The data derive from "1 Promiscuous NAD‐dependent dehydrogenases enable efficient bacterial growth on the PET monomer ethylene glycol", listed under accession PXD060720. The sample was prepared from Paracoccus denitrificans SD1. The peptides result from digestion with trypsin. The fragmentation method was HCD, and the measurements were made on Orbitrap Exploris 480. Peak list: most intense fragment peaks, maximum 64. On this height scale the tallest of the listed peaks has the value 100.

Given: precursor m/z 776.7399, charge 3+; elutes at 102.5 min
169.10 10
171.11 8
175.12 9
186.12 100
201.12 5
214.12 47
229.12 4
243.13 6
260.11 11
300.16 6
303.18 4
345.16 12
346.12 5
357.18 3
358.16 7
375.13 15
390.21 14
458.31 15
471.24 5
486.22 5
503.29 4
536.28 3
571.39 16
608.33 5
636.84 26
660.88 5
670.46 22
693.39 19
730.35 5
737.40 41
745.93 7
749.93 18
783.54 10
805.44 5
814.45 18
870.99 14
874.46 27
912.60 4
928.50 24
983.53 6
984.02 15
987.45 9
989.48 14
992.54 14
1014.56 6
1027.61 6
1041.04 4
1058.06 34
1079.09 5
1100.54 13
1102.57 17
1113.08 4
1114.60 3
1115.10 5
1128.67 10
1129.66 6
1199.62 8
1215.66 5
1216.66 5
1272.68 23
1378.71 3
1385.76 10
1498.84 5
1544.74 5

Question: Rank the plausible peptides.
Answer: NVMQDLELLGLLDHPHISAGR
Estimated confidence: almost certain, 99%
Other possibilities: none close

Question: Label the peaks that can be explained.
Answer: 175.12 = y1, 303.18 = y3, 390.21 = y4, 503.29 = y5, 737.40 = y7, 874.46 = y8, 989.48 = y9, 1102.57 = y10, 1215.66 = y11, 608.33 = y11^2, 1272.68 = y12, 636.84 = y12^2, 1385.76 = y13, 693.39 = y13^2, 1498.84 = y14, 749.93 = y14^2, 814.45 = y15^2, 870.99 = y16^2, 928.50 = y17^2, 992.54 = y18^2, 1058.06 = y19^2, 214.12 = b2, 345.16 = b3, 805.44 = y15-H2O^2, 983.53 = y18-H2O^2, 984.02 = y18-NH3^2, 186.12 = a2, 171.11 = internal LG, 201.12 = internal IS, 229.12 = internal DL, 243.13 = internal LE, 260.11 = internal MQ, 357.18 = internal QDL, 358.16 = internal DLE, 375.13 = internal MQD, 471.24 = internal DLEL, 486.22 = internal QDLE, 1216.66 = y11 isotope

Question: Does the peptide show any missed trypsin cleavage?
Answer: Missed cleavages: none.

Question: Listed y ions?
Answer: y1, y3, y4, y5, y7, y8, y9, y10, y11, y12, y13, y14, y15, y16, y17, y18 and y19.